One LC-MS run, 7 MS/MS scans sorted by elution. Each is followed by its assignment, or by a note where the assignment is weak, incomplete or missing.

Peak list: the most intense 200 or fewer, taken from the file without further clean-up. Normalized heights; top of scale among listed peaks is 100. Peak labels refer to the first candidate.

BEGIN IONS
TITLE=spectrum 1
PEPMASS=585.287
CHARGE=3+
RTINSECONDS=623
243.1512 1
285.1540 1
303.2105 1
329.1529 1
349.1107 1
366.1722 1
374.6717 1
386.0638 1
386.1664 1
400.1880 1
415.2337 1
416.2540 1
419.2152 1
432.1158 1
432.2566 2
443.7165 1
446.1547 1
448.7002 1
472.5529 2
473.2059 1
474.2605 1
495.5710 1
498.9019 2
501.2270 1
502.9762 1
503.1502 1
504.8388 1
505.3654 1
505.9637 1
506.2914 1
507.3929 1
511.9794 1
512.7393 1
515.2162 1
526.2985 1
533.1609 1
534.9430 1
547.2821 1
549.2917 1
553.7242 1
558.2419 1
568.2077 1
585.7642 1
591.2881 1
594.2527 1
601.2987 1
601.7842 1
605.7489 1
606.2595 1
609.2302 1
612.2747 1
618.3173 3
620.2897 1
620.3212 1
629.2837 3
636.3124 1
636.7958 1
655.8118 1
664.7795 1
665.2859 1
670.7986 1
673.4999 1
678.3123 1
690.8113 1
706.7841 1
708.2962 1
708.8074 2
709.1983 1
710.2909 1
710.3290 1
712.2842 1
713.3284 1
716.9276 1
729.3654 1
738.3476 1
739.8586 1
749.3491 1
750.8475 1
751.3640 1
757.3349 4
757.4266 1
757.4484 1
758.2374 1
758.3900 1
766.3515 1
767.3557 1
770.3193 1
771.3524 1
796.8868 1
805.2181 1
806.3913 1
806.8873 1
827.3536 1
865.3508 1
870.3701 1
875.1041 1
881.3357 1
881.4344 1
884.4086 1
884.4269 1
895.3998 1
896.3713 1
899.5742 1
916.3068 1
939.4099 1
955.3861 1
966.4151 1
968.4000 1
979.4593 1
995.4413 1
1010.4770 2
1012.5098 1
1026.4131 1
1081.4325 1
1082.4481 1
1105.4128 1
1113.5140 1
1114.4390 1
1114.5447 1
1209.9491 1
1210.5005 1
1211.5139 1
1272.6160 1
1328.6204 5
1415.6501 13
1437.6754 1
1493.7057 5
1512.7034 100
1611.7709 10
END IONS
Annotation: 303.2105 [y2], 415.2337 [y3-NH3], 432.2566 [y3], 501.2270 [int PSGAST], 547.2821 [y4], 601.2987 [y5-NH3], 618.3173 [y5], 655.8118 [y13-H2O 2+], 806.3913 [y16 2+], 806.8873 [y16 2+ 13C], 884.4269 [y7], 1328.6204 [y13], 1415.6501 [y14], 1512.7034 [y15], 1611.7709 [y16]
First choice: AAVPSGASTGAHEAN(deam)EKR 0.90
Calculated mass: 1752.8391 Da
Backbone bonds with an ion: 9 of 17
Observed mass: 1752.839 Da

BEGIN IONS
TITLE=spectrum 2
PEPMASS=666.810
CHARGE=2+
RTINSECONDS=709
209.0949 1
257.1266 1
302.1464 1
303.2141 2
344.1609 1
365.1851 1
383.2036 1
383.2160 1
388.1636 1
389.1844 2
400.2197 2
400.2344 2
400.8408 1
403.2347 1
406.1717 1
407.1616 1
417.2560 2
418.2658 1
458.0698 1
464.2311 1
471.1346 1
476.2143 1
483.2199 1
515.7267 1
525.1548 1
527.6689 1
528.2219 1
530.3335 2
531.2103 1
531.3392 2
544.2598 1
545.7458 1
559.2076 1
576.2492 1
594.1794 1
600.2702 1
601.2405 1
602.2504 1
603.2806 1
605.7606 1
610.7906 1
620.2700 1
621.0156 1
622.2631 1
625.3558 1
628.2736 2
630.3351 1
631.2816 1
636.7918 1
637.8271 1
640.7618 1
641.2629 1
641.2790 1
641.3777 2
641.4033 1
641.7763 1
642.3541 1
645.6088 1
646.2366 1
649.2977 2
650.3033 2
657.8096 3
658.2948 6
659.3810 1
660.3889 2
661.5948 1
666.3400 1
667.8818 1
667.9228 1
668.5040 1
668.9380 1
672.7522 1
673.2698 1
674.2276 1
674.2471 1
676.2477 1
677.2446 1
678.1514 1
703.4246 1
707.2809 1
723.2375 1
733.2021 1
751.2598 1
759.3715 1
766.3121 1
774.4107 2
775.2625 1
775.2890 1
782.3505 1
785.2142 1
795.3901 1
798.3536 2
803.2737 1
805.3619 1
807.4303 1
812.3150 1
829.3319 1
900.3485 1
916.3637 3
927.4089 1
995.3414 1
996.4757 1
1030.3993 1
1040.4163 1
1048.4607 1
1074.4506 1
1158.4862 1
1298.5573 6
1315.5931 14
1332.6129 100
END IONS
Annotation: 303.2141 [y2], 389.1844 [b3-NH3], 400.2344 [y3-NH3], 417.2560 [y3], 530.3335 [y4], 531.2103 [a4], 545.7458 [y8 2+], 559.2076 [b4], 641.3777 [y5-H2O], 642.3541 [y5-NH3], 646.2366 [a5], 657.8096 [precursor-H2O 2+], 658.2948 [precursor-NH3 2+], 659.3810 [y5], 674.2276 [b5], 774.4107 [y6], 803.2737 [b6], 916.3637 [b7], 927.4089 [y7], 1030.3993 [b8], 1158.4862 [b9], 1332.6129 [precursor]
First choice: NKYEDEINKR and an aluminium ion in place of three protons (+23.958 Da), position not fixed by the fragments 0.75
Observed mass: 1331.605 Da

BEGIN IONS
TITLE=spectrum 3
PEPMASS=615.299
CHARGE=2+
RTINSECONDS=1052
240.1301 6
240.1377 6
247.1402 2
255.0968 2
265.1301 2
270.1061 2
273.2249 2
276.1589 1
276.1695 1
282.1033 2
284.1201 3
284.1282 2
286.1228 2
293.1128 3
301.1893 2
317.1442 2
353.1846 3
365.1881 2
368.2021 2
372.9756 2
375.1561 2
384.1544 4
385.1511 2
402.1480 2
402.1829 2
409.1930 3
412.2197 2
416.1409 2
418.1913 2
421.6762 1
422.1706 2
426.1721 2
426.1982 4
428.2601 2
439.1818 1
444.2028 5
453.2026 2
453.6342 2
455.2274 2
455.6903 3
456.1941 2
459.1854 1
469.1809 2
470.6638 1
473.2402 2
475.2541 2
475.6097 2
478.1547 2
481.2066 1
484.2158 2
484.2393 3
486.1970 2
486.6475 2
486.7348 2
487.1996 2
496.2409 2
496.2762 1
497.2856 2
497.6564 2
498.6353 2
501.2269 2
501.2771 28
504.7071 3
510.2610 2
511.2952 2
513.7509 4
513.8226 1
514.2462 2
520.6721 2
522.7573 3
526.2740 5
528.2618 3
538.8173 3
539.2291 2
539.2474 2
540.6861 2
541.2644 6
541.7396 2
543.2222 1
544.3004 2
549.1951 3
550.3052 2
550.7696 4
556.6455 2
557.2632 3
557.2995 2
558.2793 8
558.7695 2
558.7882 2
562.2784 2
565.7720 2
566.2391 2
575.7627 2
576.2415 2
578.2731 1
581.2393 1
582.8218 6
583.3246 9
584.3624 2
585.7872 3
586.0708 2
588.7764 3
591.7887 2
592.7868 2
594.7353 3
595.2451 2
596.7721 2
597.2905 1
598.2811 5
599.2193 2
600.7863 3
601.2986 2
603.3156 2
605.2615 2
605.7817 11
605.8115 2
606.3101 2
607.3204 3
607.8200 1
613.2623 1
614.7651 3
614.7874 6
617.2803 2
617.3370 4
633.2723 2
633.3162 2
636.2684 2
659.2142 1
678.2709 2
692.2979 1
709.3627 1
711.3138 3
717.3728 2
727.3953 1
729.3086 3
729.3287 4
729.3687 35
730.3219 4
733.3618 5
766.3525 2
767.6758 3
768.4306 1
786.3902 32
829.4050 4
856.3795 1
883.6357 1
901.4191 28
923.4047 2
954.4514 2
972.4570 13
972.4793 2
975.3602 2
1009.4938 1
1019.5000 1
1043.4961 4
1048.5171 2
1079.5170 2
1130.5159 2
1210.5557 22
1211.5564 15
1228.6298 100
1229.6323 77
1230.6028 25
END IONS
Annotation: 240.1377 [b3-H2O], 270.1061 [int DGP], 276.1695 [y2], 286.1228 [int GPM], 365.1881 [y6 2+], 426.1982 [b5-H2O], 444.2028 [b5], 486.7348 [y9 2+], 501.2269 [b6], 501.2771 [y4], 565.7720 [y11 2+], 598.2811 [b7], 711.3138 [b8-H2O], 729.3287 [b8], 729.3687 [y6], 786.3902 [y7], 901.4191 [y8], 972.4570 [y9], 1043.4961 [y10], 1130.5159 [y11]
First choice: VSAADGPMPQTR 0.99
Calculated mass: 1228.5870 Da
Backbone bonds with an ion: 9 of 11
Observed mass: 1228.583 Da

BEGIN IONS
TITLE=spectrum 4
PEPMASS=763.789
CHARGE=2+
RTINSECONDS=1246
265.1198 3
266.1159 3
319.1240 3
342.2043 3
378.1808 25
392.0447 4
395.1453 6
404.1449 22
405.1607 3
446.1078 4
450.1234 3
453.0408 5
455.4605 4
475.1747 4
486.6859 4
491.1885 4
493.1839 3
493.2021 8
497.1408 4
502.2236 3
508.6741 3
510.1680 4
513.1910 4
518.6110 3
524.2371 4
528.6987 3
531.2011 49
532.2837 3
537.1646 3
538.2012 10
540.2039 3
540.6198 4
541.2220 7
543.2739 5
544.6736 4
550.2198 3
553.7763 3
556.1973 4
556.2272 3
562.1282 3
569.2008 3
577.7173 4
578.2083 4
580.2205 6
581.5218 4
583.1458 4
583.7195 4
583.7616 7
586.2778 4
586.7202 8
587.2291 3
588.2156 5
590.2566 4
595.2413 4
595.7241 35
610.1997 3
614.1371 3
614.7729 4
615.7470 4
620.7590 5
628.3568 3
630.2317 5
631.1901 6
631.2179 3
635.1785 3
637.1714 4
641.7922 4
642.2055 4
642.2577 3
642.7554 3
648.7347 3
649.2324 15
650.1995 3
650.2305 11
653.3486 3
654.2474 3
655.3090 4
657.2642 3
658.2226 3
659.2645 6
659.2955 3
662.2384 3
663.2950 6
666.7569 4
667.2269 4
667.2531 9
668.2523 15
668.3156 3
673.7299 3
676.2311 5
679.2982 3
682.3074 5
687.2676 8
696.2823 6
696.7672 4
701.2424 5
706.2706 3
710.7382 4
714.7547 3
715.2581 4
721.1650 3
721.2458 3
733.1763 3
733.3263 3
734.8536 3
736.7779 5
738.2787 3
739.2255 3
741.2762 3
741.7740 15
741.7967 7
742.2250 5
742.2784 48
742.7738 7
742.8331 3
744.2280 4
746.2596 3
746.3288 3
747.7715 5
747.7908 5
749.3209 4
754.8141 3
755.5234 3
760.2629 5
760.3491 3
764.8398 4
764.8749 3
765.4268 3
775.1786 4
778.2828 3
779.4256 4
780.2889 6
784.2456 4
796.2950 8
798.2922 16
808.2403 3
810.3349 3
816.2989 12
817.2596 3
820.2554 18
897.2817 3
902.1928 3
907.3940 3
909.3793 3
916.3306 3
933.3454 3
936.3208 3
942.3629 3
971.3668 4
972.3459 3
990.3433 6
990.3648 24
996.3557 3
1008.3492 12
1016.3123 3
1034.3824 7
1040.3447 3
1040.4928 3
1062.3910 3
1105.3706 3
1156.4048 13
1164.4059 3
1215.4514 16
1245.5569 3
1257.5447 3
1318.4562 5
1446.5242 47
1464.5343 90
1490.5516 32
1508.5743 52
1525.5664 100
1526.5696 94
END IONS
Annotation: 265.1198 [a2], 378.1808 [y3], 404.1449 [b3-H2O], 475.1747 [b4-H2O], 493.1839 [b4], 538.2012 [y4], 649.2324 [y5-H2O], 650.2305 [y5-H2O 13C], 667.2531 [y5], 820.2554 [y6], 933.3454 [y7], 971.3668 [b8-H2O], 1034.3824 [y8], 1526.5696 [precursor]
First choice: EYEATLEEC(cam)C(cam)AK with an aluminium ion in place of three protons (+23.958 Da) (unlocalised) 0.40
Observed mass: 1525.563 Da

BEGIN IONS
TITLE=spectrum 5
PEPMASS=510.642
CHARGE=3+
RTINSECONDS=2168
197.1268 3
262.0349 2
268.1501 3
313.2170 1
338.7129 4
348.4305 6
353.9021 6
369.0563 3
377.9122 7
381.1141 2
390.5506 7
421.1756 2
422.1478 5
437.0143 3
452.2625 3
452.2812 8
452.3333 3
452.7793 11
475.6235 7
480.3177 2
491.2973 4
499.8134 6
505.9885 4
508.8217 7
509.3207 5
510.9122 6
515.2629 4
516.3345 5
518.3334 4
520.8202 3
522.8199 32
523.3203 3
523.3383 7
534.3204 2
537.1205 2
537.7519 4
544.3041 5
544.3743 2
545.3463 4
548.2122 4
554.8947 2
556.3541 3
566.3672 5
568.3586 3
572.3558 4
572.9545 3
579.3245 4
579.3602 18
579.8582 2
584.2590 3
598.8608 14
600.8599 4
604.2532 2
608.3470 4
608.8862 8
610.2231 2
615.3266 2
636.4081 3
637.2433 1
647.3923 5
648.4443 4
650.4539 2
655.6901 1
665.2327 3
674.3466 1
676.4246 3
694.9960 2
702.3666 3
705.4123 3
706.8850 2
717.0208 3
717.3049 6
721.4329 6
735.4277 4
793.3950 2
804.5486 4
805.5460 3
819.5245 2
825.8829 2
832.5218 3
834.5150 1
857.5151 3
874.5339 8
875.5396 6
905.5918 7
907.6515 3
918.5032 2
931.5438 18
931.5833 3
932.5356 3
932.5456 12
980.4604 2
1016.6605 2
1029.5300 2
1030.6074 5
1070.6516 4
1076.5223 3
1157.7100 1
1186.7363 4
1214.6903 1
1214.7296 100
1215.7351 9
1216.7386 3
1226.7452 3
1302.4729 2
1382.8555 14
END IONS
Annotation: 480.3177 [int PVLLG], 522.8199 [b10 2+], 523.3203 [b10 2+ 13C], 579.3245 [b6], 579.3602 [b11 2+], 579.8582 [b11 2+ 13C], 598.8608 [b12-H2O 2+], 647.3923 [b13-H2O 2+], 721.4329 [y14-NH3 2+], 735.4277 [b7], 931.5438 [b9], 932.5456 [b9 13C], 1157.7100 [b11], 1186.7363 [a12], 1214.7296 [b12], 1215.7351 [b12 13C], 1216.7386 [b12 13C2]
First choice: ALGVHTRPVLLGPVT 0.45
Observed mass: 1528.904 Da

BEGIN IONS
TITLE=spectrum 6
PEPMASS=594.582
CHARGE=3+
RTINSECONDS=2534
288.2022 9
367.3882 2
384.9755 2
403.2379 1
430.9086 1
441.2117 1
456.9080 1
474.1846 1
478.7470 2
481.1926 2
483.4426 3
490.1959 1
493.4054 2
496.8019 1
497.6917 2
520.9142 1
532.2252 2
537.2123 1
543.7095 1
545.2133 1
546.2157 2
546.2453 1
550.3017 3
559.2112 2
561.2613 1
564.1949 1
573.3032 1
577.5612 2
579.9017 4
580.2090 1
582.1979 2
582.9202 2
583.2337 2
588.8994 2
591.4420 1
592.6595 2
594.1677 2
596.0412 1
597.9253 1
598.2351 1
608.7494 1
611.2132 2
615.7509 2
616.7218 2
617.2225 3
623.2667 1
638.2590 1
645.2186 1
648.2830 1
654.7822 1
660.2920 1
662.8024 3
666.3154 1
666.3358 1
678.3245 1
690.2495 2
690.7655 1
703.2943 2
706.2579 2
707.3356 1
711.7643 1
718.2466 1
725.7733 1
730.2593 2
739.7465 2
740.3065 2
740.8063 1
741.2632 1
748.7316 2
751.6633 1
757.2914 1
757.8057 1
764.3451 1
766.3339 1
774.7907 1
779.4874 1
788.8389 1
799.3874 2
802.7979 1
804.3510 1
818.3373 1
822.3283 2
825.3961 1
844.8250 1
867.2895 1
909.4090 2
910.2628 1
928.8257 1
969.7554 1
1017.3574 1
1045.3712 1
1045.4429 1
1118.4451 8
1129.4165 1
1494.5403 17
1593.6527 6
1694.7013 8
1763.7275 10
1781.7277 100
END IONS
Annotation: none made
First choice: unknown
Observed mass: 1780.724 Da

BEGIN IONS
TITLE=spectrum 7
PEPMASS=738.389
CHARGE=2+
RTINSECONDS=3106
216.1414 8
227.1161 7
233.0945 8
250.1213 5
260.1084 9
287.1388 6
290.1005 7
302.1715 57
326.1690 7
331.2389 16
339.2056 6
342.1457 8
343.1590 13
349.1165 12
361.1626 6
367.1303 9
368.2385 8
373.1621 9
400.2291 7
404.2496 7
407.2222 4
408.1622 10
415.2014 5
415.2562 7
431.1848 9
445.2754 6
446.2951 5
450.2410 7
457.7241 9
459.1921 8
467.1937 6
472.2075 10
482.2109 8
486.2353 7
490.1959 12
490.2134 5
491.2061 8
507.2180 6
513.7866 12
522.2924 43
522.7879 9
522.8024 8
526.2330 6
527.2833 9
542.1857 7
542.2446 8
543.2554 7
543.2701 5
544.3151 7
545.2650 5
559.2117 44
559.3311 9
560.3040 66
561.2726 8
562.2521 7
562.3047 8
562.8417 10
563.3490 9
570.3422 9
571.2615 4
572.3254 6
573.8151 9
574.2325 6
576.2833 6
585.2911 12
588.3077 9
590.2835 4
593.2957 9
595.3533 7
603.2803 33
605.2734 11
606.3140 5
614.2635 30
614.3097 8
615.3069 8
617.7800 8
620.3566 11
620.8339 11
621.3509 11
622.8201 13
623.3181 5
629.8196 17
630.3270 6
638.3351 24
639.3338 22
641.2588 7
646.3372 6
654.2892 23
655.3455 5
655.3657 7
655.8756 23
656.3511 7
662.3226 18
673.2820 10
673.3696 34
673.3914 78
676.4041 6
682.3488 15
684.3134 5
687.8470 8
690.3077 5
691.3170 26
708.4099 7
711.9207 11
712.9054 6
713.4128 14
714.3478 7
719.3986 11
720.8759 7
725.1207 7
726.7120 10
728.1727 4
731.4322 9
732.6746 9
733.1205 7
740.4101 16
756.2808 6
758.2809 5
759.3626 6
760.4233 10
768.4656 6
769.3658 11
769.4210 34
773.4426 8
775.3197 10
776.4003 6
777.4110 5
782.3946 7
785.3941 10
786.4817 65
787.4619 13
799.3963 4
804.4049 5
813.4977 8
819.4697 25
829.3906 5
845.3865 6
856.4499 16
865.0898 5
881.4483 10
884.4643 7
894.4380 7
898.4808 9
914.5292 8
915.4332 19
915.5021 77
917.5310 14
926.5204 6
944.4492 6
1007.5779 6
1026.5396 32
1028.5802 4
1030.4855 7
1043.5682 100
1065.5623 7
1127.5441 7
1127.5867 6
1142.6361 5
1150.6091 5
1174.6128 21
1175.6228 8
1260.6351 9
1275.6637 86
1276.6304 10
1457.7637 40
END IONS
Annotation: 233.0945 [int TM], 260.1084 [int MQ], 302.1715 [b3], 331.2389 [y3], 343.1590 [int INN(deam)], 415.2014 [b4-H2O], 490.1959 [int TMQE], 513.7866 [y9-NH3 2+], 522.2924 [y9 2+], 543.2554 [b5-H2O], 543.2701 [y5-NH3], 560.3040 [y5], 561.2726 [b5], 629.8196 [y11-NH3 2+], 630.3270 [y11-NH3 2+ 13C], 638.3351 [y11 2+], 656.3511 [y6-NH3], 662.3226 [a6], 673.2820 [b6-NH3], 673.3914 [y6], 690.3077 [b6], 785.3941 [b7-H2O], 786.4817 [y7], 898.4808 [b8-H2O], 915.5021 [y8], 1026.5396 [y9-NH3], 1043.5682 [y9], 1127.5441 [b10-H2O], 1174.6128 [y10], 1175.6228 [y10 13C], 1275.6637 [y11]
First choice: TVTMQELINN(deam)IAK 0.70 / TVTMQELIN(deam)NIAK 0.25
The peaks do not settle the modification site.
Observed mass: 1474.763 Da

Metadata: Organism of origin: Caulobacter vibrioides NA1000. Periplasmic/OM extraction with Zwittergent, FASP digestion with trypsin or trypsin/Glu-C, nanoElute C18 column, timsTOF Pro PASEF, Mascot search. Sample details: strain: NA1000; medium: PYE. The proteins had been digested by trypsin. The measurements were made on timsTOF Pro.